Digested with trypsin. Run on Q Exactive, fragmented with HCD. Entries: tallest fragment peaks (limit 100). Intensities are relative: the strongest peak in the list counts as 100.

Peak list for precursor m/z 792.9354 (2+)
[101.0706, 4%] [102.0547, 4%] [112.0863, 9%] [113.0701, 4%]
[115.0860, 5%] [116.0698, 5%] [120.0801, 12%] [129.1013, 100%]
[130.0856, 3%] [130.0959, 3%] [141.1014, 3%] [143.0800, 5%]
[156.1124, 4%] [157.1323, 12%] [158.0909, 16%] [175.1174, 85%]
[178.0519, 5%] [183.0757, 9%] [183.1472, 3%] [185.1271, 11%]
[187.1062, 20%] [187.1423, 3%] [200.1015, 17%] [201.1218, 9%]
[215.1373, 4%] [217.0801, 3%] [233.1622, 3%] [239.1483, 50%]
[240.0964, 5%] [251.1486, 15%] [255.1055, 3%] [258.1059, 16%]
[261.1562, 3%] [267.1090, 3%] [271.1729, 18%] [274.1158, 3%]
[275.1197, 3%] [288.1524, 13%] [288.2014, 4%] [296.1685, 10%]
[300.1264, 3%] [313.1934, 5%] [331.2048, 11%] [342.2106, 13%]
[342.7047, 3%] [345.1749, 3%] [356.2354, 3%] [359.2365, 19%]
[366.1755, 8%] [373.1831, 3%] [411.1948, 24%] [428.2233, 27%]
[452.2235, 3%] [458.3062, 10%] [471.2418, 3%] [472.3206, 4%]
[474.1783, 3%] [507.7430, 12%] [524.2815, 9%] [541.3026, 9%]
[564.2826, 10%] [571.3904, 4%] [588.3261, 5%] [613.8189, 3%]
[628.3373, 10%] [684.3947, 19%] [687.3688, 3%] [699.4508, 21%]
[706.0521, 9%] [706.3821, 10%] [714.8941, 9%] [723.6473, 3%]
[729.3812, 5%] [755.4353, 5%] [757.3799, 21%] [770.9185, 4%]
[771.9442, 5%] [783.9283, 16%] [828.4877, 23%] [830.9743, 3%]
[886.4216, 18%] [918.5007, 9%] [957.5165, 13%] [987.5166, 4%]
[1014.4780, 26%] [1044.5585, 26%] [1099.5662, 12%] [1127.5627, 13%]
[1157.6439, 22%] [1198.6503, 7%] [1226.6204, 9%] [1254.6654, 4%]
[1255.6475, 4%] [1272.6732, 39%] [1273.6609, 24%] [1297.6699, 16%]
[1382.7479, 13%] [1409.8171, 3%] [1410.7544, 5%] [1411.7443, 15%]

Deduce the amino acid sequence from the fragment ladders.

Precursor: m/z 792.9354; charge: 2+; neutral mass: 1583.856 Da.

y series, read from the C-terminus, starting from water plus a proton (19.018):
y1 175.1174: +156.0996 = R
y2 288.2014: +113.0840 = L/I
y3 359.2365: +71.0351 = A
y4 458.3062: +99.0697 = V
y5 571.3904: +113.0842 = L/I
y6 699.4508: +128.0604 = Q
y7 828.4877: +129.0369 = E
y9 1044.5585: +216.0708 = a gap consistent with D + T, or E + S
y10 1157.6439: +113.0854 = L/I
y11 1272.6732: +115.0293 = D
What remains between the final y ion and the whole peptide (MH+)? 312.19 = a gap consistent with R + R

From a start of one proton (1.007), the b ions read from the N-terminal end:
b2 313.1934: +312.1861 = a gap consistent with R + R
b3 428.2233: +115.0299 = D
b4 541.3026: +113.0793 = L/I
b5 628.3373: +87.0347 = S
b6 757.3799: +129.0426 = E
b7 886.4216: +129.0417 = E
b8 1014.4780: +128.0564 = Q
b9 1127.5627: +113.0847 = L/I
b10 1226.6204: +99.0577 = V
b11 1297.6699: +71.0495 = A
b12 1410.7544: +113.0845 = L/I
Final b -> MH+ less water: 156.10 = R

That gives [gap 312.1861]DLSEEQLVALR; these steps do not settle the rest. L = Leu or Ile.

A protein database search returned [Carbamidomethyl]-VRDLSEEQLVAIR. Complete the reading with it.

312.1861: [Carbamidomethyl]-VR, 312.191 by calculation
The peptide's calculated mass is 1583.863 Da.

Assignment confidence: 0.85
Annotation:
mz,ion
175.1174,y1
288.2014,y2
359.2365,y3
458.3062,y4
571.3904,y5
699.4508,y6
828.4877,y7
1044.5585,y9
1157.6439,y10
1272.6732,y11
714.8941,y12++
313.1934,b2
428.2233,b3
541.3026,b4
628.3373,b5
757.3799,b6
886.4216,b7
1014.4780,b8
507.7430,b8++
1127.5627,b9
564.2826,b9++
1226.6204,b10
613.8189,b10++
1297.6699,b11
1410.7544,b12
158.0909,y1-NH3
271.1729,y2-NH3
342.2106,y3-NH3
1254.6654,y11-H2O
1255.6475,y11-NH3
1411.7443,y12-NH3
706.3821,y12-NH3++
296.1685,b2-NH3
411.1948,b3-NH3
524.2815,b4-NH3
129.1013,a1
729.3812,a6
1099.5662,a9
1382.7479,a12
783.9283,p-H2O++
157.1323,internal AI-CO
185.1271,internal AI
201.1218,internal LS
217.0801,internal SE
240.0964,internal EQ-H2O
258.1059,internal EQ
474.1783,internal SEEQ
101.0706,immonium Q
102.0547,immonium E
112.0863,immonium R-NH3